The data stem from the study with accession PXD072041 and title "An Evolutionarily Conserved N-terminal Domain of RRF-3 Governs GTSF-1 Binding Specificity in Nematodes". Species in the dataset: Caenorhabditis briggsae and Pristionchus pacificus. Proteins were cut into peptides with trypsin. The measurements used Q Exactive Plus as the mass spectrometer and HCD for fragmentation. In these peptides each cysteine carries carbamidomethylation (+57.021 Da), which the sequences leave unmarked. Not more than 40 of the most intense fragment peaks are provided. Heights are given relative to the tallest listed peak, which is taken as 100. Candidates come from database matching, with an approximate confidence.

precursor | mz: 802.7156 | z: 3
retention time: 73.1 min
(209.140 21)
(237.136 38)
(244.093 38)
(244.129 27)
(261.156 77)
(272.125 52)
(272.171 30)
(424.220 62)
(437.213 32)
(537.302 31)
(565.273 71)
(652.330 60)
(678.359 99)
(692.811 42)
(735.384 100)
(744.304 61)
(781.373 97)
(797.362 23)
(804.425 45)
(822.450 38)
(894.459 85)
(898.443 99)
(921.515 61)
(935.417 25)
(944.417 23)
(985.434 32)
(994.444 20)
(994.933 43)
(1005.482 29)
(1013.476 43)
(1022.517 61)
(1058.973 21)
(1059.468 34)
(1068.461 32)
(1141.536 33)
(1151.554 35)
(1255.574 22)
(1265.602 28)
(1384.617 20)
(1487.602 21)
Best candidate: HVAEQLGYDQNEQLEDLYNK - very strong
PTMs: none | Chemical formula: C104H156N28O38 | Precursor mass error: +4.7 ppm | Share of listed intensity explained: 70% | Protein's organism: Pristionchus pacificus | Precursor neutral mass: 2405.125 Da | Order not shown by the fragments: H1-V2, A3-E4, N19-K20
Interpreted peaks: 735.384 (b7), 678.359 (b6), 898.443 (b8), 781.373 (y6), 894.459 (y7), 261.156 (y2), 565.273 (b5), 424.220 (y3), 1022.517 (y8), 652.330 (y5), 1013.476 (b9), 692.811 (b12²⁺), 237.136 (b2), 244.093 (DQ internal), 1151.554 (y9), 1141.536 (b10), 437.213 (b4), 537.302 (y4), 1005.482 (y8-NH3), 1265.602 (y10), 244.129 (y2-NH3), 935.417 (b16²⁺), 1255.574 (b11), 209.140 (a2), 1384.617 (b12)